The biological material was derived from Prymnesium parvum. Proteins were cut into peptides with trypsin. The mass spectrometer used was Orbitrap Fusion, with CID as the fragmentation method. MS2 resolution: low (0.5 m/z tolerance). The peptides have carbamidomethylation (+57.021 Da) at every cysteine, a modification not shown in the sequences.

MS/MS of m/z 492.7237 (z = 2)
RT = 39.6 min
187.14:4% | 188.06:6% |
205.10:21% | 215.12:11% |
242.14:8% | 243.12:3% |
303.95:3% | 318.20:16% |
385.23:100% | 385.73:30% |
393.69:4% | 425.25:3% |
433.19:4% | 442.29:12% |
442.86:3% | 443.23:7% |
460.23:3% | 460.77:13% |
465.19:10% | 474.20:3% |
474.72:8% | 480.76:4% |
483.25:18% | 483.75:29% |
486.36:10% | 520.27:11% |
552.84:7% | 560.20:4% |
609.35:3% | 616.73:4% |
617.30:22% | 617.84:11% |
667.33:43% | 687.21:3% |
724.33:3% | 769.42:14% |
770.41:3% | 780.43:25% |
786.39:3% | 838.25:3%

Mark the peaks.
433.19: y3 +EER, 520.27: y4 +S, 667.33: y5 +F, 780.43: y6 +I, 205.10: b2 +GM[Oxidation], 318.20: b3 +I, 465.19: b4 +F, 187.14: b2-H2O, 188.06: b2-NH3, 483.75: p-H2O^2

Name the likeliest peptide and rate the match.
GM[Oxidation]IFSEER (0.99)

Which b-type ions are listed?
b2, b3 and b4.

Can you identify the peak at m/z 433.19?
m/z 433.19 is y3: the last 3 residues (EER), charge 1+.

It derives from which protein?
Mg-protoporphyrin IX chelatase (AB1Y20_000090, A0AB34K4W5), residues 495 to 502.